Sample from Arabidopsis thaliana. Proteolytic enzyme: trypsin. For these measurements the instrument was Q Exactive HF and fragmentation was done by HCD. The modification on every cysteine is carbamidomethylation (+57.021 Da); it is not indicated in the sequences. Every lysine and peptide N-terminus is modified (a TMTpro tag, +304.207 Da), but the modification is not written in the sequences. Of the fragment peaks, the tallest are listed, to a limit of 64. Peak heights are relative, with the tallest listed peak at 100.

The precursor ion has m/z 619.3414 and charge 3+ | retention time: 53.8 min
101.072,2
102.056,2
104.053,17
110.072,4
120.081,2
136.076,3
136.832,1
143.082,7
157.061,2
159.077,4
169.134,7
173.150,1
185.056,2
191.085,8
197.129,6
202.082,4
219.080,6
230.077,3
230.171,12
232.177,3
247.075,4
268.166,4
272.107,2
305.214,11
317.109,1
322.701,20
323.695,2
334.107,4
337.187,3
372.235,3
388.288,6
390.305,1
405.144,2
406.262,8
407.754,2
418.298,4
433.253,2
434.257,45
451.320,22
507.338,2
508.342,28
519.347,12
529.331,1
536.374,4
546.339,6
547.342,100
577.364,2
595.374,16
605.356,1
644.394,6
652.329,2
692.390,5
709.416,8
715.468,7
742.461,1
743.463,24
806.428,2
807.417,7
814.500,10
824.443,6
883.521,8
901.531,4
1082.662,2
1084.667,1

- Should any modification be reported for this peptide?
  None to report.

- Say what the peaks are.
  451.320: y1 +K
508.342: y2 +G
595.374: y3 +S
709.416: y4 +N
824.443: y5 +D
434.257: b1 +E
547.342: b2 +I
644.394: b3 +P
743.463: b4 +V
814.500: b5 +A
901.531: b6 +S
577.364: y3-H2O
692.390: y4-NH3
806.428: y5-H2O
807.417: y5-NH3
529.331: b2-H2O
883.521: b6-H2O
406.262: a1
519.347: a2
715.468: a4
159.077: int(AS)
169.134: int(PV-CO)
191.085: int(SM-CO)
197.129: int(PV)
202.082: int(NS)
219.080: int(SM)
230.077: int(DN)
247.075: int(MD)
268.166: int(PVA)
317.109: int(DNS)
334.107: int(SMD)
405.144: int(ASMD)
102.056: Imm-E
104.053: Imm-M
305.214: tag ion

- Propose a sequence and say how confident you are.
  EIPVASMDNSGK
Assignment confidence: high
Other candidates: -

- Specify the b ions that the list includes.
  b1, b2, b3, b4, b5 and b6.

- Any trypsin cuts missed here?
  Zero missed sites.